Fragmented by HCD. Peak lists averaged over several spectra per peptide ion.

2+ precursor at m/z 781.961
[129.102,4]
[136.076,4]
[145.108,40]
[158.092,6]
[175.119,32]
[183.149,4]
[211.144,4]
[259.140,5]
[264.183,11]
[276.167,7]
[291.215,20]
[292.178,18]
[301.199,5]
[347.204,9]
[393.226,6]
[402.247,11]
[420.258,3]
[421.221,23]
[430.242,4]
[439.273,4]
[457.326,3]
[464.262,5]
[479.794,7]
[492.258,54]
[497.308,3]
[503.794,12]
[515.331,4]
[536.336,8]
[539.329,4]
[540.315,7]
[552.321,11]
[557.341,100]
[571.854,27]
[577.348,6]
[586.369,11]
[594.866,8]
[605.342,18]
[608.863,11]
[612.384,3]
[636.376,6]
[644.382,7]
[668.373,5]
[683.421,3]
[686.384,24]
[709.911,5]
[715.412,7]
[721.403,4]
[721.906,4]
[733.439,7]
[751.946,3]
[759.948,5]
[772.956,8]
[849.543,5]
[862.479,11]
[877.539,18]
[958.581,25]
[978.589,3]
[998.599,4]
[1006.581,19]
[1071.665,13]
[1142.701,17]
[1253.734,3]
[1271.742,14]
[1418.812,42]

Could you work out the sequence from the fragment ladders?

Taking the precursor at m/z 781.961 with its charge of 2+, we get a neutral mass of 1561.907 Da.

y series read C-terminus first; origin at water plus a proton (19.018):
y1 175.119: +156.101 = R
y2 276.167: +101.048 = T
y3 347.204: +71.037 = A
y5 557.341: +210.137 = a mass that would fit L/I + P
y6 686.384: +129.043 = E
y7 958.581: +272.197 = K(+144.10)
y8 1071.665: +113.084 = L/I
y9 1142.701: +71.036 = A
y10 1271.742: +129.041 = E
How far from the last y ion to MH+? 291.17 = F with the terminal +144.10

b series from the N-terminal end, starting value H+ (1.007):
b1 292.178: +291.171 = F with the terminal +144.10
b2 421.221: +129.043 = E
b3 492.258: +71.037 = A
b4 605.342: +113.084 = L/I
b5 877.539: +272.197 = K(+144.10)
b6 1006.581: +129.042 = E

These steps get as far as (itraq4)-FEALK(itraq4)E(210.137 Da)ATR, leaving the gaps open. Read L as L or I.

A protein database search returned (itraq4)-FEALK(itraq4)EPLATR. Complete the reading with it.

- PL: calculated 210.137, observed 210.137
The peptide's calculated mass is 1561.907 Da.

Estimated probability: 99%
Fragment assignments: whole tag 145.108, y1-NH3 158.092, y1 175.119, internal PL-CO 183.149, internal PL 211.144, y2-NH3 259.140, a1 264.183, y2 276.167, b1 292.178, y3 347.204, a2 393.226, internal K(itraq4)E 402.247, b2 421.221, b5^2 439.273, internal ALK(itraq4) 457.326, a3 464.262, y7^2 479.794, b3 492.258, b6^2 503.794, internal LK(itraq4)E 515.331, y8^2 536.336, y5-H2O 539.329, y5-NH3 540.315, b7^2 552.321, y5 557.341, y9^2 571.854, a4 577.348, internal EALK(itraq4) 586.369, b4 605.342, b8^2 608.863, internal LK(itraq4)EP 612.384, y10^2 636.376, b9^2 644.382, y6-H2O 668.373, y6 686.384, precursor-H2O^2 772.956, a5 849.543, b5 877.539, y7 958.581, a6 978.589, b6 1006.581, y8 1071.665, y9 1142.701, y10-H2O 1253.734, y10 1271.742